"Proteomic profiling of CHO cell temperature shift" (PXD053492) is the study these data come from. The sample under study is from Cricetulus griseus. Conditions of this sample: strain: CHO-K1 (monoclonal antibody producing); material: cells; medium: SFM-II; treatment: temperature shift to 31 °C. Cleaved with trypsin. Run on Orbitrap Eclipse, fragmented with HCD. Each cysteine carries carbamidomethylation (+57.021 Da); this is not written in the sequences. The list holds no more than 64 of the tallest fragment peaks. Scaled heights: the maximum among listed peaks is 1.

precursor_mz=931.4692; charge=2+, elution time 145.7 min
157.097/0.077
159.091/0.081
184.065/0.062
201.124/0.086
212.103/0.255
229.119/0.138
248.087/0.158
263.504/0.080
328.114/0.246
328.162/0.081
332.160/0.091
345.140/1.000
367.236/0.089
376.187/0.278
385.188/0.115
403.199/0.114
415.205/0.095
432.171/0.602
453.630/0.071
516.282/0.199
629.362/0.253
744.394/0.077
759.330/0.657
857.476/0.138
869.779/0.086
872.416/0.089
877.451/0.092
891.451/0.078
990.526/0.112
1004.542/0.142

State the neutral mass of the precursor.
Taking the proton mass 1.00728 off the m/z and then multiplying by 2 gives 1860.924 Da.

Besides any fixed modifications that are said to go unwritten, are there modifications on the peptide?
No.

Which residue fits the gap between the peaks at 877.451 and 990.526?
The residue mass of leucine or isoleucine (L/I) is 113.084, which matches the gap of 113.075.

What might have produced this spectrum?
EVFVPFSALLPMVSPND
Confidence in the match: 99%
Other candidates: n/a

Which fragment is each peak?
201.12 a_2
212.10 internal-PN
229.12 b_2
248.09 y_2
328.11 y_3-NH3
332.16 internal-PFS
345.14 y_3
376.19 b_3
403.20 internal-PFSA
432.17 y_4
516.28 internal-PFSAL
629.36 internal-PFSALL
759.33 y_7
872.42 y_8
877.45 b_8
990.53 b_9

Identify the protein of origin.
Inositol-3-phosphate synthase 1 (Isyna1, A0A061IMX3), residues 118 to 134.

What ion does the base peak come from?
At m/z 345.140: y_3, corresponding to the last 3 residues (PND), charge 1+.

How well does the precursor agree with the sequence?
Expected m/z 931.4739; deviation -5.0 ppm.

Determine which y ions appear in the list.
y2, y3, y4, y7 and y8.